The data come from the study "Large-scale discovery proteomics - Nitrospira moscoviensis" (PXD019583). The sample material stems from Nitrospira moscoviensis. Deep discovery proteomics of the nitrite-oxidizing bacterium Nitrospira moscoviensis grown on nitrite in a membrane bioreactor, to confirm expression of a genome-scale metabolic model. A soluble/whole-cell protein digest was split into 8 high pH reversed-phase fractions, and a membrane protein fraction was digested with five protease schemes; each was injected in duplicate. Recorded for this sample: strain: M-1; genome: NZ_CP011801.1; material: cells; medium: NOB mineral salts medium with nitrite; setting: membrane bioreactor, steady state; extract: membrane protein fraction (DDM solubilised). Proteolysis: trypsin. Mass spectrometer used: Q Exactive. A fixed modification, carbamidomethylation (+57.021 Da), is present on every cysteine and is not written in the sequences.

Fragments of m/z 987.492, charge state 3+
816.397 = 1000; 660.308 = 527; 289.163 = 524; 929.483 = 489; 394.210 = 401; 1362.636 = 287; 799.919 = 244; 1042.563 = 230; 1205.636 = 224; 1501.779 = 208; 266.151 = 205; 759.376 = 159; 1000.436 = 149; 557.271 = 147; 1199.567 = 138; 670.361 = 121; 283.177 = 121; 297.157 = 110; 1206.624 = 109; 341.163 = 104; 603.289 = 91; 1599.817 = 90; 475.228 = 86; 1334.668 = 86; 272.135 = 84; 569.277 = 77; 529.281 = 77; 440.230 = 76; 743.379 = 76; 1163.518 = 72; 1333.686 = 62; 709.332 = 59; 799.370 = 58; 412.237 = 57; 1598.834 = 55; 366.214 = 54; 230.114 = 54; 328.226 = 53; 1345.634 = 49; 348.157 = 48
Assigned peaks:
y2 +NR	289.16
y4 +AD	475.23
y5 +Q	603.29
y6 +G	660.31
y7 +V	759.38
y8 +G	816.40
y9 +I	929.48
y10 +L	1042.56
y11 +Y	1205.64
y12 +Q	1333.69
y14 +PA	1501.78
y15 +P	1598.83
y15^2	799.92
b12	1199.57
b13 +Y	1362.64
y2-17	272.14
y8-17	799.37
int PPA	266.15
int KPG	283.18
int PAQ	297.16
int PGW	341.16
int PPAQ	394.21
int PGWV	440.23
int PPAQY	557.27
int PGWVE	569.28
int PPAQYL	670.36
Possible peptides:
* AKPGWVEGTSADYPPAQYLIGVGQADNR [0.90]
Calculated mass: 2959.4464 Da
Explained intensity: 85%
Organism: Nitrospira moscoviensis
Observed mass: 2959.454 Da